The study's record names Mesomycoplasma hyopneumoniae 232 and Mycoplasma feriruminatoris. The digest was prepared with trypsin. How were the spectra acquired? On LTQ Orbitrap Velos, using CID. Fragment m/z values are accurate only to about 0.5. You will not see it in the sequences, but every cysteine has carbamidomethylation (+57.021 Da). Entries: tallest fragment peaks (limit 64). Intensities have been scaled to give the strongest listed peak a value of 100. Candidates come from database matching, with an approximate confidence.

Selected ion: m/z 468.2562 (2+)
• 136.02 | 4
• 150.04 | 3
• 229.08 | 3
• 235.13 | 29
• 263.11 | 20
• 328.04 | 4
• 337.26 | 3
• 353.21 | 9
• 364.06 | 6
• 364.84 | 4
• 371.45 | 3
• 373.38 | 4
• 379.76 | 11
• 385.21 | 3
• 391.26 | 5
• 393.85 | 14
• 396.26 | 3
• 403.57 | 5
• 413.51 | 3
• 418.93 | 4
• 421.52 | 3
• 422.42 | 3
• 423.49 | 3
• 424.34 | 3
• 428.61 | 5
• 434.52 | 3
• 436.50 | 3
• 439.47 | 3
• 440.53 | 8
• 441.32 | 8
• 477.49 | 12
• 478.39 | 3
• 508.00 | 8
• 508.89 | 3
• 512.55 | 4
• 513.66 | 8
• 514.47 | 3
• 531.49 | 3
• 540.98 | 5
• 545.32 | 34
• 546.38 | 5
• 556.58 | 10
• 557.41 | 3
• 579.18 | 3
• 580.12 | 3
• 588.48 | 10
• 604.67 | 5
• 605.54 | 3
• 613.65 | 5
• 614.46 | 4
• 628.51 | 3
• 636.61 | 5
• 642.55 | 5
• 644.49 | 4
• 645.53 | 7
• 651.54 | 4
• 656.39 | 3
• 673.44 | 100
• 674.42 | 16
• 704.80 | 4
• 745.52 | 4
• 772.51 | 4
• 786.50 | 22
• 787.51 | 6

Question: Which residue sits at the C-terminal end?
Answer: Methionine, M.

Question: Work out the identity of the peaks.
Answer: 150.04 -> y1; 545.32 -> y5; 673.44 -> y6; 772.51 -> y7; 786.50 -> b7; 393.85 -> b7(2+); 235.13 -> a2; 263.11 -> y2 or b2; 546.38 -> y5+i; 674.42 -> y6+i; 787.51 -> b7+i

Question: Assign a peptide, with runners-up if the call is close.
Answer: YVKPGQIM
Est. probability: 95%